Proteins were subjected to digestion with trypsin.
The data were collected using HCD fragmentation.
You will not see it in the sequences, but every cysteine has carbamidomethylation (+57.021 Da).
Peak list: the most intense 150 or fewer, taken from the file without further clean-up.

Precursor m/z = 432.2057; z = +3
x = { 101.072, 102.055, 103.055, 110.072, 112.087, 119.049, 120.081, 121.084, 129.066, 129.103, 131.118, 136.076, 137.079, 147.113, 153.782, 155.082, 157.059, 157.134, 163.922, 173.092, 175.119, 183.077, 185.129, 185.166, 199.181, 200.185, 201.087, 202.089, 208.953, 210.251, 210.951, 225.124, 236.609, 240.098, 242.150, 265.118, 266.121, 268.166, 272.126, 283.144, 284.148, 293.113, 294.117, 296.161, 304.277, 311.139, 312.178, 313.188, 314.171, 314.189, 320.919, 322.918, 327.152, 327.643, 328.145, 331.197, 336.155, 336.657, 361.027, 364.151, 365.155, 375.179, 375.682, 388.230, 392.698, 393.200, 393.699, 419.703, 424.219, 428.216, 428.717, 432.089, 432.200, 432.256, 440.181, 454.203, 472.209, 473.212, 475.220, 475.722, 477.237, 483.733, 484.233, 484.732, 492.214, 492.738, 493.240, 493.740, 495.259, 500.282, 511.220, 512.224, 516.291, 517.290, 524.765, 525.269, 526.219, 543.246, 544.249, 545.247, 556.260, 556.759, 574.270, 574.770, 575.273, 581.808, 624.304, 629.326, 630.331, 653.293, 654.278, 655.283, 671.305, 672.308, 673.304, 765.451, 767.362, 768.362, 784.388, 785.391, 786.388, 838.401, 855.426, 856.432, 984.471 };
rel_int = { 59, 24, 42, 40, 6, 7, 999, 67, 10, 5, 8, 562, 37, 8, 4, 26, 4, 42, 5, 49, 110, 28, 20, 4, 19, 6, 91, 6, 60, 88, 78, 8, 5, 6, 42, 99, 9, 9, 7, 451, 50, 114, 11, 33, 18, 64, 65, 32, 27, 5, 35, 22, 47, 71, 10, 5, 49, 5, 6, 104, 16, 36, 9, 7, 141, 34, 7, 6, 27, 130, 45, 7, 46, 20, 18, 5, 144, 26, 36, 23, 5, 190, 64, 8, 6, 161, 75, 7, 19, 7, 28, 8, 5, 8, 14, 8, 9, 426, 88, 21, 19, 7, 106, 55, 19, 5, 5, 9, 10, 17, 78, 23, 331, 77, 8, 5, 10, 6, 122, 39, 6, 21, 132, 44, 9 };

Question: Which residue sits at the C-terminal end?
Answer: Arginine [R].

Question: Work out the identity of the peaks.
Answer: 175.119 [y1]; 312.178 [y2]; 472.209 [y3]; 236.609 [y3++]; 543.246 [y4]; 272.126 [y4++]; 671.305 [y5]; 336.155 [y5++]; 784.388 [y6]; 392.698 [y6++]; 855.426 [y7]; 428.216 [y7++]; 984.471 [y8]; 492.738 [y8++]; 574.270 [y9++]; 311.139 [b2]; 440.181 [b3]; 511.220 [b4]; 624.304 [b5]; 526.219 [y4-NH3]; 654.278 [y5-NH3]; 327.643 [y5-NH3++]; 767.362 [y6-NH3]; 838.401 [y7-NH3]; 419.703 [y7-NH3++]; 483.733 [y8-H2O++]; 283.144 [a2]; 157.134 [int. AL-CO]; 173.092 [int. EA-CO]; 183.077 [int. EA-H2O]; 185.129 [int. AL]; 201.087 [int. EA]; 242.150 [int. LQ]; 265.118 [int. YE-CO]; 293.113 [int. YE]; 296.161 [int. EAL-H2O]; 313.188 [int. ALQ]; 314.171 [int. EAL]; 364.151 [int. YEA]; 477.237 [int. YEAL]; 101.072 [immonium Q]; 102.055 [immonium E]; 110.072 [immonium H]; 112.087 [immonium R-NH3]; 120.081 [immonium F]; 136.076 [immonium Y]; 121.084 [immonium F iso1]; 137.079 [immonium Y iso1]; 202.089 [int. EA iso1]; 266.121 [int. YE-CO iso1]; 284.148 [a2 iso1]; 294.117 [int. YE iso1]; 314.189 [int. ALQ iso1]; 328.145 [y5-NH3++ iso1]; 336.657 [y5++ iso1]; 365.155 [int. YEA iso1]; 393.200 [y6++ iso1]; 393.699 [y6++ iso2]; 428.717 [y7++ iso1]; 473.212 [y3 iso1]; 484.233 [y8-H2O++ iso1]; 484.732 [y8-H2O++ iso2]; 493.240 [y8++ iso1]; 493.740 [y8++ iso2]; 512.224 [b4 iso1]; 544.249 [y4 iso1]; 545.247 [y4 iso2]; 574.770 [y9++ iso1]; 575.273 [y9++ iso2]; 655.283 [y5-NH3 iso1]; 672.308 [y5 iso1]; 768.362 [y6-NH3 iso1]; 785.391 [y6 iso1]; 786.388 [y6 iso2]; 856.432 [y7 iso1]

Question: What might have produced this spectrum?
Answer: FYEALQACHR
Reliability: 99%